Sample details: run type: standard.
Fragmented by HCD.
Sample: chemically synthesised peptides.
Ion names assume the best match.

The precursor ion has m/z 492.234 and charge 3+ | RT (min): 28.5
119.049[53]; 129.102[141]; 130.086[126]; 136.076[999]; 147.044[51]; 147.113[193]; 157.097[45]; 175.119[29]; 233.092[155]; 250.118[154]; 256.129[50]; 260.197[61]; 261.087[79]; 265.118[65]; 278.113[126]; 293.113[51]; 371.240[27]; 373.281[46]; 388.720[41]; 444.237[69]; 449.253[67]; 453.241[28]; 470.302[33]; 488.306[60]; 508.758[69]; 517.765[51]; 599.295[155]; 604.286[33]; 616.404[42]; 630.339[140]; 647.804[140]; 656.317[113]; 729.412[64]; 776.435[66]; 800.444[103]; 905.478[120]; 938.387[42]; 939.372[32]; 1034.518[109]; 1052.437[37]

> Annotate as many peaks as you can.
immonium Y at 136.076, y1 at 147.113, y9++ at 599.295, a2 at 250.118, y1-H2O at 129.102, y10-NH3++ at 647.804, y1-NH3 at 130.086, b2 at 278.113, y7 at 905.478, y10++ at 656.317, y8 at 1034.518, b2-NH3 at 261.087, y8-H2O++ at 508.758, y7-H2O++ at 444.237, y6 at 776.435, int YE-CO at 265.118, y2 at 260.197, y4 at 488.306, int YE at 293.113, y8++ at 517.765, y3 at 373.281, y5 at 616.404, y6++ at 388.720, y4-H2O at 470.302, y7++ at 453.241

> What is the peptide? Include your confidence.
YNYEEC(cam)KDLIK [0.99]

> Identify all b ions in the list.
b2.

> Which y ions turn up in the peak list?
y1, y2, y3, y4, y5, y6, y7, y8, y9 and y10.

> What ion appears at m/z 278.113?
m/z 278.113 is identified as b2, representing the first 2 residues (YN), charge 1+.